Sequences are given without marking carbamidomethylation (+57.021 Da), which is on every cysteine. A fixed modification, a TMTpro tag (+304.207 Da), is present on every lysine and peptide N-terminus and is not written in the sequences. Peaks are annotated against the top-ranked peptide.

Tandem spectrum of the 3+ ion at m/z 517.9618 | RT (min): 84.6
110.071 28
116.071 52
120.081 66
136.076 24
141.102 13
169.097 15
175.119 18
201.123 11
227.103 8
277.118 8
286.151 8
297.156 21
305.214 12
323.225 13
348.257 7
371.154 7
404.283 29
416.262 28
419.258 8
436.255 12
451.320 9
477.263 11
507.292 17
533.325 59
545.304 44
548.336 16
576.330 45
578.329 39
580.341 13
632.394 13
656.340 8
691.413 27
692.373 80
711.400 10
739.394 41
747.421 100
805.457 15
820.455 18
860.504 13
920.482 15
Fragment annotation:
175.12 y1
416.26 y3
545.30 y4
692.37 y5
805.46 y6
920.48 y7
404.28 b1
533.33 b2
632.39 b3
747.42 b4
860.50 b5
286.15 y2-NH3
277.12 internal-FE
120.08 imm F
305.21 intact tag
Proposed sequence: VEVDIFELQR (99%)
Modified residues: only the fixed ones
Formula: C64[13C]7H115N15[15N]2O21
Calculated mass: 1550.8629 Da
Share of listed intensity explained: 52%
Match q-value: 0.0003
Organism: Rattus norvegicus
Precursor neutral mass: 1550.864 Da

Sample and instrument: The sample originates from Rattus norvegicus. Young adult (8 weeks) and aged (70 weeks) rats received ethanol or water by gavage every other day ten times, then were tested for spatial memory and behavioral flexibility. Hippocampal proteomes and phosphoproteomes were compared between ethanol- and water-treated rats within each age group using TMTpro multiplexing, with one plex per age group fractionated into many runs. Sample conditions: material: hippocampus; time: aged (70 weeks old at start); tmt mix: ethanol gavage and water gavage rats; fraction: 22. Digestion was done with trypsin. Measured on Q Exactive HF.